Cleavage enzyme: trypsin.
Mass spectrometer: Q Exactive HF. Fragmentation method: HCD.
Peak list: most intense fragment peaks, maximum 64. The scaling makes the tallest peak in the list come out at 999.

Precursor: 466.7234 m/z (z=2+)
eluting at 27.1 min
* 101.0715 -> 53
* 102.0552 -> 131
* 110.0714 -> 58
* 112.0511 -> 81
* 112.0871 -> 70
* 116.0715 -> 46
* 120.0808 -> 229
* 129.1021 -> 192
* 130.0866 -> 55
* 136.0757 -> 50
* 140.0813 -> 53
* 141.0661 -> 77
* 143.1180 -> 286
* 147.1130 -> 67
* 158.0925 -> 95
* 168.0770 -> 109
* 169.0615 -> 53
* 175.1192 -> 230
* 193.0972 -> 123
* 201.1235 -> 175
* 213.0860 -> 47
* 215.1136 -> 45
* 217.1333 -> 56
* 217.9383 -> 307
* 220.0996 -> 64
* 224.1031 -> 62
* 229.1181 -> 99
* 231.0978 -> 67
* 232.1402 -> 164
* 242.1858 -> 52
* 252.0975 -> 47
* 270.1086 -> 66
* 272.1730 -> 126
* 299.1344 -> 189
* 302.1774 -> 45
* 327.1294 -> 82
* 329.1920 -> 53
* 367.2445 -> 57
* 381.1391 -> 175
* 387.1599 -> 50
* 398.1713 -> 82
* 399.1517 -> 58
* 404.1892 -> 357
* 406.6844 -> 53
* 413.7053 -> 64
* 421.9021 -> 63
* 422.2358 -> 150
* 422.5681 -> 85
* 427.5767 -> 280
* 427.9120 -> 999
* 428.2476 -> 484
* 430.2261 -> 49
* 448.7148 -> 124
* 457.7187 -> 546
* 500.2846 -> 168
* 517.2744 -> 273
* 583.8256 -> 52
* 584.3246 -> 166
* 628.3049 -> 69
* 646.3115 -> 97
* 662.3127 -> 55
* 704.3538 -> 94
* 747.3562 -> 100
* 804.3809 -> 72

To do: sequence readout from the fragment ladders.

With m/z 466.7234 and charge 2+, the precursor has a neutral mass of 931.432 Da.

The y-ion series, read from the C-terminus, with a start of 19.018 (water plus a proton):
y1 175.1192: +156.1014 = R
y2 232.1402: +57.0210 = G
y3 404.1892: +172.0490 = D(+57.02)
y4 517.2744: +113.0852 = L/I
y5 646.3115: +129.0371 = E
y6 747.3562: +101.0447 = T
y7 804.3809: +57.0247 = G
The whole peptide (MH+) lies 128.06 above the last y ion, matching Q

Match: QGTEID(+57.02)GR, calculated mass 931.436 Da. The steps do not tell L from I, so the letters chosen there are not shown by the ladders.

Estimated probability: 0.90
Interpreted peaks:
101.0715	a1
102.0552	imm E
112.0871	imm R-NH3
158.0925	a2
168.0770	b2-H2O
169.0615	b2-NH3
175.1192	y1
215.1136	y2-NH3
232.1402	y2
270.1086	b3-NH3
387.1599	y3-NH3
398.1713	b4-H2O
399.1517	b4-NH3
404.1892	y3
457.7187	precursor-H2O^2
517.2744	y4
628.3049	y5-H2O
646.3115	y5
747.3562	y6
804.3809	y7